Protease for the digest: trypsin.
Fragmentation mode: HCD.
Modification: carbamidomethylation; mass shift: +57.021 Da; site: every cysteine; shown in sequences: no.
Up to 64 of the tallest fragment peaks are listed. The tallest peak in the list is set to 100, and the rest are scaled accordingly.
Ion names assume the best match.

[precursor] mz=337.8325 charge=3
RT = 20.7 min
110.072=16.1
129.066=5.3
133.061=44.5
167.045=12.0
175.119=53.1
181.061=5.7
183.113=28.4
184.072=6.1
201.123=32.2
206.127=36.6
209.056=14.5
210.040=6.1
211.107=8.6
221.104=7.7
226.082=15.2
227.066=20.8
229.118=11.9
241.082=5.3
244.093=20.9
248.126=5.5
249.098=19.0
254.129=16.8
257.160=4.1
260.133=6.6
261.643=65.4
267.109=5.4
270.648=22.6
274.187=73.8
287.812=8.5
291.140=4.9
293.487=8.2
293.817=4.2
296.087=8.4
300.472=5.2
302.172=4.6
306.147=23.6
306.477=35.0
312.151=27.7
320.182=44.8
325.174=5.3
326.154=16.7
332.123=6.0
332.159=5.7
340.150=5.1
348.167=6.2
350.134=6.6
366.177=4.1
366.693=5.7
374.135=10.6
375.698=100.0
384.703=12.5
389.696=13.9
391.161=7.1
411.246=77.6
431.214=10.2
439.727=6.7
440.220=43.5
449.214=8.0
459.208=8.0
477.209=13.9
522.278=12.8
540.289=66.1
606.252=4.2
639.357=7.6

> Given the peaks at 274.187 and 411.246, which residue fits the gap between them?
Peak-to-peak difference 137.059; matches histidine (H), residue mass 137.059.

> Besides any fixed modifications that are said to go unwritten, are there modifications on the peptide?
No modifications to list.

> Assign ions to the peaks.
175.119 y1 +R
274.187 y2 +V
411.246 y3 +H
206.127 y3^2+
540.289 y4 +E
270.648 y4^2+
639.357 y5 +V
320.182 y5^2+
384.703 y6^2+ +E
244.093 b2 +DQ
257.160 y2-NH3
522.278 y4-H2O
261.643 y4-H2O^2+
375.698 y6-H2O^2+
439.727 y7-H2O^2+
440.220 y7-NH3^2+
226.082 b2-H2O
227.066 b2-NH3
332.159 precursor-NH3^3+
201.123 EV-CO internal
211.107 EV-H2O internal
229.118 EV internal
249.098 EH-H2O internal
267.109 EH internal
348.167 VEH-H2O internal
366.177 VEH internal
110.072 imm. H

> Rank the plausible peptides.
DQEVEHVR, probability 99%

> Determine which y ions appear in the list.
y1, y2, y3, y4, y5 and y6.